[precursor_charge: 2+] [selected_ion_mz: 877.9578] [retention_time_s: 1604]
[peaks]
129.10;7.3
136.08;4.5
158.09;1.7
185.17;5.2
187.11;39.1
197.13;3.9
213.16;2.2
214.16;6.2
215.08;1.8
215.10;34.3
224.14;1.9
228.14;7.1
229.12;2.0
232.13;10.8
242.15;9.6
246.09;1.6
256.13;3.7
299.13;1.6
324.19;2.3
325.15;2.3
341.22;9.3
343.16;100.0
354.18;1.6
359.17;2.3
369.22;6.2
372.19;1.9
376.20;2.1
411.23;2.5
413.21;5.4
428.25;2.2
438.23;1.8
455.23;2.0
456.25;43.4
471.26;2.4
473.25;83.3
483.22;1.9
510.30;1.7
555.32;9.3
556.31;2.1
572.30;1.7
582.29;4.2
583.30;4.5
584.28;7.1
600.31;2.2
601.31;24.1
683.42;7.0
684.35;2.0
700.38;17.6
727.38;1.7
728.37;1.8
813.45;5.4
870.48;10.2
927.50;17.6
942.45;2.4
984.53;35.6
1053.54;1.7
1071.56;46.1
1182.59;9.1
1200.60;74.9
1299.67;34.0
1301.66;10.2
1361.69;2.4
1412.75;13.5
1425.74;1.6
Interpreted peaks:
- 813.45: y7
- 870.48: y8
- 1071.56: y10
- 1299.67: y12
- 1412.75: y13
- 343.16: b4
- 456.25: b5
- 684.35: b7
- 942.45: b10
- 129.10: y1-H2O
- 1053.54: y10-H2O
- 325.15: b4-H2O
- 438.23: b5-H2O
- 428.25: a5
- 136.08: Imm-Y
Assignment: GEVGLLDNSGGVIYAYK
Reliability: 85%
Competing matches: other (prob. 15%)
Modified residues: none
Chemical formula: C79H123N19O26
Calculated monoisotopic mass: 1753.8887 Da
Cleavages seen: 5 of 16
Residues whose order the peaks leave open: G1-G4, L6-D7, N8-S9, G11-K17

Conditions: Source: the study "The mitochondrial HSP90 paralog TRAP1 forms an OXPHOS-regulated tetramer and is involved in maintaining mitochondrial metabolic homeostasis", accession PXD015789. The sample under study is from Homo sapiens. The proteins were cleaved with trypsin. The fragmentation method was HCD, and the measurements were made on Q Exactive.